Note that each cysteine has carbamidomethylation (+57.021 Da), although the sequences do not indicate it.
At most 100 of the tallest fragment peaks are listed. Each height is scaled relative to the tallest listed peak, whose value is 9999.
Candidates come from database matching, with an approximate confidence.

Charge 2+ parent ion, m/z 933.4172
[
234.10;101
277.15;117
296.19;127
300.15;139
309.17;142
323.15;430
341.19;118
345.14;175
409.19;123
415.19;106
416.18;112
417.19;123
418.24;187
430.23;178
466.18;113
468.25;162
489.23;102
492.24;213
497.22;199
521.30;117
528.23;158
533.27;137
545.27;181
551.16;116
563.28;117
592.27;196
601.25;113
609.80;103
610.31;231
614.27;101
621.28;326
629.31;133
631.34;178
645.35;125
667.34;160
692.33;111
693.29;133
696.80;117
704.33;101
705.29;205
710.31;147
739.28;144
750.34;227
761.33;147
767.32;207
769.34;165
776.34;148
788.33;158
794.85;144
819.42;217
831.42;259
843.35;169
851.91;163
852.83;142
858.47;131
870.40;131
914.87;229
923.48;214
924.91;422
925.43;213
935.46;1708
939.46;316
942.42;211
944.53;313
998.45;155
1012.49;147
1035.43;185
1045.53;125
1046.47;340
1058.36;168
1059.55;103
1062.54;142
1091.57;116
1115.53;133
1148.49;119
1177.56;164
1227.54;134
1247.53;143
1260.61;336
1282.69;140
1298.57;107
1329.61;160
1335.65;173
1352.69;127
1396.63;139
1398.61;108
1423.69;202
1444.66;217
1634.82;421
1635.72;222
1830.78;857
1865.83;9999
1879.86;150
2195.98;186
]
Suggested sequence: GHGATN[+0.9840]DLTFTEEVDMK
Certainty: very low
Neutral mass: 1864.820 Da
Identified fragments: p at 1865.83 | b4 at 323.15 | p-NH3++ at 924.91 | y5 at 621.28 | y6 at 750.34 | y4 at 492.24 | b8 at 767.32 | y8 at 998.45 | b15++ at 794.85 | b12-H2O at 1227.54 | b3-H2O at 234.10 | b12-H2O++ at 614.27

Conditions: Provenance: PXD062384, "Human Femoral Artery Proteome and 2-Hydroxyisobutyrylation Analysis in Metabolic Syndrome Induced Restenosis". Organism(s): Homo sapiens. Digestion protease: trypsin. The experiment used timsTOF Pro as its mass spectrometer. Peaks come from MaxQuant's processed lists, in which most multiply charged fragments are given as 1+.